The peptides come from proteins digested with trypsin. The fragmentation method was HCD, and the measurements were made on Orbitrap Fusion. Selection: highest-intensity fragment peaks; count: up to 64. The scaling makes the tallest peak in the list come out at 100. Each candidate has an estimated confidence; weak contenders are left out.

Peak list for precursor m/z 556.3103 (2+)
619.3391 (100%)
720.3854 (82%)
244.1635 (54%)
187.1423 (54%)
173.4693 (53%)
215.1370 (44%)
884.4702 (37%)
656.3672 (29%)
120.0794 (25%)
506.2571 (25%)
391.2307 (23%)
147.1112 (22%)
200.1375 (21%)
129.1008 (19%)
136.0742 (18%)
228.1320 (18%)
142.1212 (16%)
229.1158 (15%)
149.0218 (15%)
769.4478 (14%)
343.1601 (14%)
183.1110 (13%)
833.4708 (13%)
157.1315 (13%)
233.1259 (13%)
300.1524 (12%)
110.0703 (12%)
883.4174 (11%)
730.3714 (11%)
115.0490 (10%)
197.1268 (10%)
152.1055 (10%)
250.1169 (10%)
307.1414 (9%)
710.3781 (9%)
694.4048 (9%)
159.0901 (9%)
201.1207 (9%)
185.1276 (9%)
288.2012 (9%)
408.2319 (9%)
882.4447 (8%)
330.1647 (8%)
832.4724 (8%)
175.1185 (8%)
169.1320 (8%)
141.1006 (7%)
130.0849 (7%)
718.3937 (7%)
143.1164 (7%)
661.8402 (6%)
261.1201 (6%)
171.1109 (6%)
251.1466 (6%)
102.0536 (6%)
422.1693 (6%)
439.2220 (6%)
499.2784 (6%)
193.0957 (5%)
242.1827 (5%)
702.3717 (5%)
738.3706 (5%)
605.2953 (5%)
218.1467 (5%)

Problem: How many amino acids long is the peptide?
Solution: 10 amino acid residues.

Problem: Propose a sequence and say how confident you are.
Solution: (carb)-ALDLSTHLAK
Probability correct: 85%

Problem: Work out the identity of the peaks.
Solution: 884.4702 = y(8), 656.3672 = y(6), 147.1112 = y(1), 200.1375 = a(2), 129.1008 = y(1)-H2O, 228.1320 = b(2), 769.4478 = y(7), 343.1601 = b(3), 110.0703 = H immonium, 115.0490 = b(1), 201.1207 = y(2)-NH3, 130.0849 = y(1)-NH3, 499.2784 = y(9)²⁺, 218.1467 = y(2)

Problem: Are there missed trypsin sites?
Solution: Count: 0.

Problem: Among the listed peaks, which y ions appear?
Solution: y1, y2, y6, y7, y8 and y9.

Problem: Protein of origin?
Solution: Dolichyl-diphosphooligosaccharide--protein glycosyltransferase subunit 1 (ROHU_012195, A0A498NHG3), residues 33 to 42.

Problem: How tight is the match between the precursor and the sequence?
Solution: The calculated m/z equals 556.3089; accordingly, the error equals +2.4 ppm.